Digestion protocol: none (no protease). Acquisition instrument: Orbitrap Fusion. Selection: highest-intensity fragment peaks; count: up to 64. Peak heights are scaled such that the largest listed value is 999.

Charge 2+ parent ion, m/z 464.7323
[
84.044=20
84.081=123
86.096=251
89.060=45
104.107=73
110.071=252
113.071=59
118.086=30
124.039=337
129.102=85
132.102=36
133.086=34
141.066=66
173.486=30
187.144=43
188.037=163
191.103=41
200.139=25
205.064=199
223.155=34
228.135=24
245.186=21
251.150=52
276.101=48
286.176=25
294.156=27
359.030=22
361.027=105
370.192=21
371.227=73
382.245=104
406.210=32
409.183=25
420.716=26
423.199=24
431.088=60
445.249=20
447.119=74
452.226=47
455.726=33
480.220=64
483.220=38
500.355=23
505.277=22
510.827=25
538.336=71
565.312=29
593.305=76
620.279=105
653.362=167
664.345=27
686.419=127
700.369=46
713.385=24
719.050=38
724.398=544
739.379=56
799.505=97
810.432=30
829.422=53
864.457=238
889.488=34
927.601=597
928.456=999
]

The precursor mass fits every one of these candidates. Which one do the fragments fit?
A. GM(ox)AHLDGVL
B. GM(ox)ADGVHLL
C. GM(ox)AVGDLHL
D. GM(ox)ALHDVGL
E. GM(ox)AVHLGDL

Answer: B

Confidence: 0.99
Matched peaks:
mz,ion
928.456,p
724.398,y7
110.071,immonium H
86.096,immonium L/I
205.064,b2
653.362,y6
620.279,b7-CH4SO
382.245,y3
538.336,y5
141.066,b2-CH4SO
276.101,b3
483.220,b6-CH4SO
132.102,y1
455.726,p-H2O^2
294.156,int GVH
409.183,int DGVH
245.186,y2